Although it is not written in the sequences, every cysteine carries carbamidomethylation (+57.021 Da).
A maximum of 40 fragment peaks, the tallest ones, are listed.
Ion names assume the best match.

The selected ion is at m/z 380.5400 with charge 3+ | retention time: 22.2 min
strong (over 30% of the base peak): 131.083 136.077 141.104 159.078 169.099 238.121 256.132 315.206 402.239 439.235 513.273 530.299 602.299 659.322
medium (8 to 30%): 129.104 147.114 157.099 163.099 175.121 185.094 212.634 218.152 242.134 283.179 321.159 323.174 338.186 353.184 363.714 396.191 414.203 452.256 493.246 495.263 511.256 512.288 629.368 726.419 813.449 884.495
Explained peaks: 147.114 = y1 +K; 218.152 = y2 +A; 315.206 = y3 +P; 402.239 = y4 +S; 530.299 = y5 +Q; 629.368 = y6 +V; 726.419 = y7 +P; 363.714 = y7 2+; 813.449 = y8 +S; 884.495 = y9 +A; 159.078 = b2 +SA; 256.132 = b3 +P; 414.203 = b5 +AS; 511.256 = b6 +P; 129.104 = y1-H2O; 512.288 = y5-H2O; 513.273 = y5-NH3; 238.121 = b3-H2O; 396.191 = b5-H2O; 493.246 = b6-H2O; 131.083 = a2; 141.104 = int(AP-CO); 157.099 = int(SP-CO); 169.099 = int(AP); 185.094 = int(SP); 353.184 = int(PASP); 452.256 = int(PASPV)
Peptide matches: {"SAPASPVQSPAK": "90%"}
Mods: none; Precursor error: -0.1 ppm; Cleavages seen: 10 of 11; Protein match: Beta-adducin (ADD2, P35612); Residues: 596-607; Measured neutral mass: 1138.598 Da; Stretches of unproven order: S1-A2

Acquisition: Organism: Homo sapiens. Proteins were subjected to digestion with trypsin. Fragmentation method: HCD.